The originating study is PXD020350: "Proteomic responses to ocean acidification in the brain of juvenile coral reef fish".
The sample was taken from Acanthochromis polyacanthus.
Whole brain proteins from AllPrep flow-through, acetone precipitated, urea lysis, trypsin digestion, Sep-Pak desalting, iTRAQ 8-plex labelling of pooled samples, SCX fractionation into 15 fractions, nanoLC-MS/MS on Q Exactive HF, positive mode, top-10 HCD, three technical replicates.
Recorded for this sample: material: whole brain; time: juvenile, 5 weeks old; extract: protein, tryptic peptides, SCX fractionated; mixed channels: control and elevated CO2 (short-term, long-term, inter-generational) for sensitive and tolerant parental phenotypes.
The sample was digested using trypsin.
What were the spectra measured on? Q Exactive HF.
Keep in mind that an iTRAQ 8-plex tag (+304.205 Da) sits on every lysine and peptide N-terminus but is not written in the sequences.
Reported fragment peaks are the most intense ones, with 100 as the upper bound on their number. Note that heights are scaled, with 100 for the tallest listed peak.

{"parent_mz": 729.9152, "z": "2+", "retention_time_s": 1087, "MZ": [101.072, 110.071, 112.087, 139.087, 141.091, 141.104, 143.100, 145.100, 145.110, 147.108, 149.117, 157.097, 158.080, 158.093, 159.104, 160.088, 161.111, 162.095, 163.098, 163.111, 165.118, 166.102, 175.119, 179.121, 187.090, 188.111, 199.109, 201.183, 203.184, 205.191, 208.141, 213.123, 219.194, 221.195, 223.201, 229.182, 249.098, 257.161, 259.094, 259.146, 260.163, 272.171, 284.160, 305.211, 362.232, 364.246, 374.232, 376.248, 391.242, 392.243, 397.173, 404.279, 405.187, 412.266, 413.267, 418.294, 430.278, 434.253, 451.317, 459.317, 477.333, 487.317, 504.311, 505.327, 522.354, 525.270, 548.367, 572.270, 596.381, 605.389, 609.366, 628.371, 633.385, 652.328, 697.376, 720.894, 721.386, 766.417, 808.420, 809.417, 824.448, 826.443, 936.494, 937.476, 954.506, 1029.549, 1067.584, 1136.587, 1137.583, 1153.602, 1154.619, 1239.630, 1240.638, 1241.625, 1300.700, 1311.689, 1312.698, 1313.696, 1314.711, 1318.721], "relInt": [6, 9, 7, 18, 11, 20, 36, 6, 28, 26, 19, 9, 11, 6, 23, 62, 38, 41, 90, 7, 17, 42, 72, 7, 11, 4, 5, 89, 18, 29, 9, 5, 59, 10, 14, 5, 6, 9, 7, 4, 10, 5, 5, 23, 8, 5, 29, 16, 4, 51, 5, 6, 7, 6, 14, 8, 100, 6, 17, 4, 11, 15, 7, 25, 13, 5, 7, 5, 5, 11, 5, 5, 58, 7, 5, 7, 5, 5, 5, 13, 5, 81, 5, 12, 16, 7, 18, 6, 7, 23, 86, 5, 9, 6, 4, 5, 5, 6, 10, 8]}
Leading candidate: SIQPPSDGVVR
Confidence in the match: 0.99
Runners-up: none
Chemical formula: C56[13C]7H107N18[15N]O20; Precursor error: +0.9 ppm; Explained intensity: 32%; Cleavages seen: 5 of 10; Observed mass: 1457.816 Da
What each peak is: 175.119 -> y1, 430.278 -> y4, 826.443 -> y8, 954.506 -> y9, 1067.584 -> y10, 392.243 -> b1, 505.327 -> b2, 633.385 -> b3, 1029.549 -> b7, 158.093 -> y1-NH3, 257.161 -> y2-NH3, 412.266 -> y4-H2O, 808.420 -> y8-H2O, 809.417 -> y8-NH3, 936.494 -> y9-H2O, 937.476 -> y9-NH3, 487.317 -> b2-H2O, 364.246 -> a1, 477.333 -> a2, 605.389 -> a3, 397.173 -> internal-PPSD, 101.072 -> imm. Q, 112.087 -> imm. R-NH3, 305.211 -> cleaved tag